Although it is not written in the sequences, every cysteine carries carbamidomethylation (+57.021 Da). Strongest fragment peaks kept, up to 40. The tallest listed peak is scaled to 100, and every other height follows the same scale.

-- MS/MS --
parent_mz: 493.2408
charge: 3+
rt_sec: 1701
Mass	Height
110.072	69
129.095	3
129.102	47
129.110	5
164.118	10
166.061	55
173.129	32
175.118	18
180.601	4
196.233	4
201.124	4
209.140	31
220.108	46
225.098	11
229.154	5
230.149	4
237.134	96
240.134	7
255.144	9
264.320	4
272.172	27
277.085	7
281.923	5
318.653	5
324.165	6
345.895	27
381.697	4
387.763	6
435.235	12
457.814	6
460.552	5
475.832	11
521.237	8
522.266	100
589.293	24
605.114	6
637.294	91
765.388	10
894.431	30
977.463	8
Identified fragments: y1 = 175.118, y2 = 272.172, y3 = 435.235, y4 = 522.266, y5 = 637.294, y6 = 765.388, y7 = 894.431, y8++ = 521.237, b2 = 237.134, b3 = 324.165, y2-NH3 = 255.144, y8-CH4SO = 977.463, a2 = 209.140, SL-CO internal = 173.129, SL internal = 201.124, HS internal = 225.098, M(ox)E internal = 277.085, imm(H) = 110.072
Peptide: VHSLM(ox)EKDSYPR
ID confidence: 99%
Modified residues: oxidation on M5
Elemental formula: C63H100N18O21S
Precursor mass error: -1.7 ppm
Matched intensity: 66%
Bond coverage: 10 of 11

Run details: This one is from Homo sapiens. Digested with trypsin. Peptides were fragmented with HCD.